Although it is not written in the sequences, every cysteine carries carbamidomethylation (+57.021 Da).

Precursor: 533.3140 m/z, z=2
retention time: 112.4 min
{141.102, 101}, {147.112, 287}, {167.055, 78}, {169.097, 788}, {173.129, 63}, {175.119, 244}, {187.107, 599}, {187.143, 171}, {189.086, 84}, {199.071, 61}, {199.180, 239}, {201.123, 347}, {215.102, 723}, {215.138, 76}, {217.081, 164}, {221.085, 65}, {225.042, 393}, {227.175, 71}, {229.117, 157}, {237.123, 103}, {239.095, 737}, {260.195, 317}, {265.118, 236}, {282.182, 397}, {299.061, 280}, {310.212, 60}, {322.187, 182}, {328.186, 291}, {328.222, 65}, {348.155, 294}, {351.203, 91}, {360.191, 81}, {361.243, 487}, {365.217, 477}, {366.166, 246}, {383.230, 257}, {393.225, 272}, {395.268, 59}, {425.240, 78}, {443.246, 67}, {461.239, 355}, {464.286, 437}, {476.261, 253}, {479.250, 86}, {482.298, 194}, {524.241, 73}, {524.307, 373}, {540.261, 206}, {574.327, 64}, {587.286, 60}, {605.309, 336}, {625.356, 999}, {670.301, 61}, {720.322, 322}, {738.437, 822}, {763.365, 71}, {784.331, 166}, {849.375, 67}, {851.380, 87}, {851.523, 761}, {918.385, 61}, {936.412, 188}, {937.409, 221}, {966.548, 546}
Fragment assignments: 147.112: y(1) | 260.195: y(2) | 361.243: y(3) | 524.307: y(4) | 625.356: y(5) | 738.437: y(6) | 851.523: y(7) | 966.548: y(8) | 215.102: b(2) | 328.186: b(3) | 187.107: a(2) | 310.212: LLT-18 internal | 328.222: LLT internal | 348.155: TYT-18 internal | 366.166: TYT internal | 443.246: DLLT internal | 479.250: LTYT internal
Match: VDLLTYTIK (99%)
PTMs: none; Elemental formula: C50H84N10O15; Theoretical neutral mass: 1064.6118 Da; Precursor error: +1.6 ppm; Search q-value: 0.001; Observed mass: 1064.613 Da; Specificity: one end was not made by the enzyme; Order taken from the database: none

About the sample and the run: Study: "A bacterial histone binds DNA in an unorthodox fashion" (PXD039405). Recorded for this sample: organism: Bdellovibrio bacteriovorus; material: cells; extract: whole cell extract; method: Q Exactive, HCD, 120 min gradient. The protease here was trypsin. Frag. method: HCD.